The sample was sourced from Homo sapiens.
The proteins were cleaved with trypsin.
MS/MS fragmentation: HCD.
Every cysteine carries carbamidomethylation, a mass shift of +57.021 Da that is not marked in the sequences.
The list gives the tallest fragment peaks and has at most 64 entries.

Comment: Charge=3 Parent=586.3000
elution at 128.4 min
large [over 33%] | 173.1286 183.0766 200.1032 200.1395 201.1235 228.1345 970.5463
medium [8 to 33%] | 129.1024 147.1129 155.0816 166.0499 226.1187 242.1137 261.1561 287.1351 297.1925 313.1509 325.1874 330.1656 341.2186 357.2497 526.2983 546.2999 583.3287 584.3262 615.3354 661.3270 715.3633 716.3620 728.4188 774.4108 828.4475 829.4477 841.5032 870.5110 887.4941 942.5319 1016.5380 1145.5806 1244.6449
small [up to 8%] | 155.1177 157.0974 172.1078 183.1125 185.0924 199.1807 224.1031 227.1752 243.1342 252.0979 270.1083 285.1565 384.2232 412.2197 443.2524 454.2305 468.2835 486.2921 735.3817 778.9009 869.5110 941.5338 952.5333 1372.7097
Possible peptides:
1. AQSPGAVEEILDRENK with an M+1 precursor: 90%
Modified residues: none; Theoretical neutral mass: 1754.8799 Da; Protein's organism: Homo sapiens; Measured neutral mass: 1755.878 Da (M+1 peak); Stretches of unproven order: A1-Q2, G5-A6, R13-E14
Annotation: y1 147.1129, y2 261.1561, y4 546.2999, y5 661.3270, y6 774.4108, y7 887.4941, y8 1016.5380, y9 1145.5806, y10 1244.6449, y12 1372.7097, y13 2+ 735.3817, y14 2+ 778.9009, b2 200.1032, b3 287.1351, y1-H2O 129.1024, b2-NH3 183.0766, b3-NH3 270.1083, a2 172.1078, internal SPG-H2O 224.1031, internal PGA 226.1187, internal GAV 228.1345, internal SPG 242.1137, internal QSP 313.1509, internal PGAV 325.1874, internal PGAVE 454.2305